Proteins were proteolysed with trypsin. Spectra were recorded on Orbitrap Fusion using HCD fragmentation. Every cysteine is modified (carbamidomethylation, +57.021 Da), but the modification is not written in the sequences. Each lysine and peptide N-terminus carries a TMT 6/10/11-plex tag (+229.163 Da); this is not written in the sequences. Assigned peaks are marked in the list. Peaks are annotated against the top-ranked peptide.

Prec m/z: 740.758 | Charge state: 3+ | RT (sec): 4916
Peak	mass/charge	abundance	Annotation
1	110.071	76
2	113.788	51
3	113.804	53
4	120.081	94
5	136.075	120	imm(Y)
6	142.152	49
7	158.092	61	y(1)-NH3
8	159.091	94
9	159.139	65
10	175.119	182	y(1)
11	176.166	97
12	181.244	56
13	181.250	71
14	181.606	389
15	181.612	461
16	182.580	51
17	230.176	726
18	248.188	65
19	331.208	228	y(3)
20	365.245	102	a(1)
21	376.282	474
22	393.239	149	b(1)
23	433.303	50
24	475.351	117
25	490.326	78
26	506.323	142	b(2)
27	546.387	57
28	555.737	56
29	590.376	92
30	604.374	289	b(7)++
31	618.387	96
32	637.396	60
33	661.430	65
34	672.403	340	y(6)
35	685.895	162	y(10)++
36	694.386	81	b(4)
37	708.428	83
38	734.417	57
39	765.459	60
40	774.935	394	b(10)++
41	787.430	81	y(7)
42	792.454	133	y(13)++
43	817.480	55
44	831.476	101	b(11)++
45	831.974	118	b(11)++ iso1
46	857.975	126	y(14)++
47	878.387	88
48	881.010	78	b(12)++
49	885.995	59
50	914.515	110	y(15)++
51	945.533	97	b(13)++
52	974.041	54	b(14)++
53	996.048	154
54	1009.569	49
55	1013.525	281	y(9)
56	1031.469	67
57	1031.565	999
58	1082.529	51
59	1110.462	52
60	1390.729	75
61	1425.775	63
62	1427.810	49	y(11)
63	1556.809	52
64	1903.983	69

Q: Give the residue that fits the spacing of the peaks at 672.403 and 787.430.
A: The difference is 115.027, which corresponds to aspartate (D), residue mass 115.027.

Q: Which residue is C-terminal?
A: Arginine, R.

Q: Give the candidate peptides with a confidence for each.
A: YLMGVGKPEDLVEGVR, probability 0.99

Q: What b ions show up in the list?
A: b1, b2, b4, b7, b10, b11, b12, b13 and b14.

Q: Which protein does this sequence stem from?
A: Queuine tRNA-ribosyltransferase (tgt, P0A849), residues 242 to 257.

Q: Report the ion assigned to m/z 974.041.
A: Ion b(14)++ is the peak at m/z 974.041: the first 14 residues (YLMGVGKPEDLVEG), charge 2+.